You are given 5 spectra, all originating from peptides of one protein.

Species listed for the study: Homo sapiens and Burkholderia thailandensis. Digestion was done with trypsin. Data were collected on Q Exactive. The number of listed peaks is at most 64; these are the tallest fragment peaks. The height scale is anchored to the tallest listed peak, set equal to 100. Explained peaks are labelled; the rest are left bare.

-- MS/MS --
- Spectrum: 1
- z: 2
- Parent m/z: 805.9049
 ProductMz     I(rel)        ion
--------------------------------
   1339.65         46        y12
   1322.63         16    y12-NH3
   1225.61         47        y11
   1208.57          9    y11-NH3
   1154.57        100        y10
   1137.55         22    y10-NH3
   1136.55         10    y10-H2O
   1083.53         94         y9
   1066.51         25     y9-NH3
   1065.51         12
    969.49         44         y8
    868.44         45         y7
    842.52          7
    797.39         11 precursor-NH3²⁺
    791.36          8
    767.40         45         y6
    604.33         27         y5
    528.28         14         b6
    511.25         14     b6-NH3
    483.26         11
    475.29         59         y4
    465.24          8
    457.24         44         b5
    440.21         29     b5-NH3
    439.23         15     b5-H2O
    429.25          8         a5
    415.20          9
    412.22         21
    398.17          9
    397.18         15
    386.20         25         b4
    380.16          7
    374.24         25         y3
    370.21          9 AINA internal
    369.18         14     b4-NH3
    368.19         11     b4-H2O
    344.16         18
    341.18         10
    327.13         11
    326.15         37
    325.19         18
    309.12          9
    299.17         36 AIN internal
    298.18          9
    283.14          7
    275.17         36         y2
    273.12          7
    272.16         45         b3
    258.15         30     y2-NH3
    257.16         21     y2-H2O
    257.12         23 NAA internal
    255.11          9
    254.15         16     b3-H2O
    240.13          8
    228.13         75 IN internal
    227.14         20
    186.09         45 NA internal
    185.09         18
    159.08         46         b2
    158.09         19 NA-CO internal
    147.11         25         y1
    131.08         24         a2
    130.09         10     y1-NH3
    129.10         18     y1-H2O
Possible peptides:
#1 SAINAANTTYETVQK (high, 99%)

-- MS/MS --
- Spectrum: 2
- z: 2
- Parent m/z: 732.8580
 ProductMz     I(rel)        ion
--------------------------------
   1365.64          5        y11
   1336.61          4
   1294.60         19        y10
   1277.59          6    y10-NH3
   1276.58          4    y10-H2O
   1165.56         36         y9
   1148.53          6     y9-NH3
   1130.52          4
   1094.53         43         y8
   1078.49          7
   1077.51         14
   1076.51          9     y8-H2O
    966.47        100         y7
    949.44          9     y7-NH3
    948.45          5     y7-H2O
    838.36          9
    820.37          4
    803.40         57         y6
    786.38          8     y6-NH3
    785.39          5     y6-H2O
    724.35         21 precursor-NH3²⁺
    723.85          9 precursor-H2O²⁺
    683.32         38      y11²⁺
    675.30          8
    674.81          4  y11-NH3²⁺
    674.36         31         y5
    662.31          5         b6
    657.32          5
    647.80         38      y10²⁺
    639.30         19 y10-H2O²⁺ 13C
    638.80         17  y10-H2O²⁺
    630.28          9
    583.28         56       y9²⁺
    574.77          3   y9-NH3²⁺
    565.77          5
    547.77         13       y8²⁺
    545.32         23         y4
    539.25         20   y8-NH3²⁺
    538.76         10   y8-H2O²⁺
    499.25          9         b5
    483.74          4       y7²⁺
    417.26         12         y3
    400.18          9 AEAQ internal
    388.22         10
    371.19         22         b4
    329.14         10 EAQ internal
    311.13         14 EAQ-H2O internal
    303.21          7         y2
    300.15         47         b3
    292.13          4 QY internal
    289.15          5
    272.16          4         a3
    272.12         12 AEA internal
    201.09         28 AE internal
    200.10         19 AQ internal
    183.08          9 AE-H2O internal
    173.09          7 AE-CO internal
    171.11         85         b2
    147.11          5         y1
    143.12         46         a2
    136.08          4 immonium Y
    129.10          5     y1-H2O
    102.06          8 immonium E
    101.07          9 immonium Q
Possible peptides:
#1 VAEAQYEEQNRK (high, 99%)

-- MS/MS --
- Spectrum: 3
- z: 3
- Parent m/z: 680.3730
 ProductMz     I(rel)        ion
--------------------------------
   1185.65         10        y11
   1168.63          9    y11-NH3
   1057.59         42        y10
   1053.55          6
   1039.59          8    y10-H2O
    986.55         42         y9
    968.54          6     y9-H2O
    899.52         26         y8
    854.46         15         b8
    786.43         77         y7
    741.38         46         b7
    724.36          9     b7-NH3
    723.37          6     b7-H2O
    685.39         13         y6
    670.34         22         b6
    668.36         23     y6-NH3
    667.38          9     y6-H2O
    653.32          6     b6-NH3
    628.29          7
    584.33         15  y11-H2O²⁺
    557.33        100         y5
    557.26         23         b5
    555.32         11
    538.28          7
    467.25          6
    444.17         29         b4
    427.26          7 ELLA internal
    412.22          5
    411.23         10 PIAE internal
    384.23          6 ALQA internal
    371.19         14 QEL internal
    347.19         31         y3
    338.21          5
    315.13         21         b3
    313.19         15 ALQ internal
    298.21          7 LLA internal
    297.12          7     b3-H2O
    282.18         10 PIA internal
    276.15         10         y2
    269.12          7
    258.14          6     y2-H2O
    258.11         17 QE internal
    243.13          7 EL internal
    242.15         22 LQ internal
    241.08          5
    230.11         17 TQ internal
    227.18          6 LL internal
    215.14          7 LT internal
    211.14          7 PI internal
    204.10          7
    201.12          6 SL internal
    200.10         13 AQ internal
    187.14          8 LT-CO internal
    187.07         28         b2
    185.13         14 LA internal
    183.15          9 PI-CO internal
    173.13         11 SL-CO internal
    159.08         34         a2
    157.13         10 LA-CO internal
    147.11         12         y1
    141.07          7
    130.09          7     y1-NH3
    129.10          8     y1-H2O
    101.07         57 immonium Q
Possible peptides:
#1 DAQELLALQASLTQPIAEK (high, 99%)

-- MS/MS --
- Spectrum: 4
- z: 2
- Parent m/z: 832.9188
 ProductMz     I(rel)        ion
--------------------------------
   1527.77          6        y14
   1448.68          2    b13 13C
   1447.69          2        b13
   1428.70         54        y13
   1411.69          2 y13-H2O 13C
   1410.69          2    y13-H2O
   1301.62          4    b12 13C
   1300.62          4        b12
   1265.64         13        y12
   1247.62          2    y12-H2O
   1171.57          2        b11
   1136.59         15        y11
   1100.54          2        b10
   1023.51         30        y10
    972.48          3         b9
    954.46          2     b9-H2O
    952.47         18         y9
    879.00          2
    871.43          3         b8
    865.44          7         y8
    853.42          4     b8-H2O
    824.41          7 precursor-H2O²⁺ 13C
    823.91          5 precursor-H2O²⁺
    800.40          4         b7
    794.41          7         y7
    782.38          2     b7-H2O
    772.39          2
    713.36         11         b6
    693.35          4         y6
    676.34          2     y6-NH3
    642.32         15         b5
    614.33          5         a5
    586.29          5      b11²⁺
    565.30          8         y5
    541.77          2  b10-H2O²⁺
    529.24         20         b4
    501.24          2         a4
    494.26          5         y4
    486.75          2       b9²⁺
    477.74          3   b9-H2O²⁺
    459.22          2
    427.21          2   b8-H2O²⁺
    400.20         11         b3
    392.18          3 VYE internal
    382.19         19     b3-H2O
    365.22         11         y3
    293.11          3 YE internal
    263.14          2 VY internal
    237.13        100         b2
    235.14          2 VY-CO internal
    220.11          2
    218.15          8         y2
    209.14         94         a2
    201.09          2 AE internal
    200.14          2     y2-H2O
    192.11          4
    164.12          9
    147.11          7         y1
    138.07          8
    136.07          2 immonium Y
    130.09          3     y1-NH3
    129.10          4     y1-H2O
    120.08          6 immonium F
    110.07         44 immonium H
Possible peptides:
#1 HVYEIASATQAEFAK (high, 99%)

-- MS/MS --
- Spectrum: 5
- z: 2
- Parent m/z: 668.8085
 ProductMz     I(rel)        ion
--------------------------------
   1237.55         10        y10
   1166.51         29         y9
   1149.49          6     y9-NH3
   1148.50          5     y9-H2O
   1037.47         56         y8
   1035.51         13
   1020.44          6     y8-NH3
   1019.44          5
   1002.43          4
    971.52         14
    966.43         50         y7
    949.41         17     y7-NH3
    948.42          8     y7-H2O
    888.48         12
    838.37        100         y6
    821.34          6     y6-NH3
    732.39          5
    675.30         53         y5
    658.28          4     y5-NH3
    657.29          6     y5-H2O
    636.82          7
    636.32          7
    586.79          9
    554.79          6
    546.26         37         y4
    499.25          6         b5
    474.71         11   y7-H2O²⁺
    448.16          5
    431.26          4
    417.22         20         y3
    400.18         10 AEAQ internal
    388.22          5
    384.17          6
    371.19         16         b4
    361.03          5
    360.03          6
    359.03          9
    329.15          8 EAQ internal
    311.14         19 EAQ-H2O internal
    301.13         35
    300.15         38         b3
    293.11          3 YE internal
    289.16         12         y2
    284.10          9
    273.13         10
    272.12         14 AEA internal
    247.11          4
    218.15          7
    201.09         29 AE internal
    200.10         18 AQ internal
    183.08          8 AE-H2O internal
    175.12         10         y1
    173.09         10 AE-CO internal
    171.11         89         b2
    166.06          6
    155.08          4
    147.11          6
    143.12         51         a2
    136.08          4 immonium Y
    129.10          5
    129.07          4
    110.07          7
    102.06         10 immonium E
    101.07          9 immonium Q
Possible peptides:
#1 VAEAQYEEQNR (high, 99%)

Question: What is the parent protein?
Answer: Phasin family domain protein (C7S16_1344, A0AAW9D6K5, Burkholderia thailandensis).

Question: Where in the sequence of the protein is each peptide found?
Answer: DAQELLALQASLTQPIAEK (77-95), HVYEIASATQAEFAK (102-116), VAEAQYEEQNR (117-127), VAEAQYEEQNRK (117-128), SAINAANTTYETVQK (153-167).

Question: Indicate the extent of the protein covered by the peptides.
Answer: Coverage: 61 of 207 residues, 29%.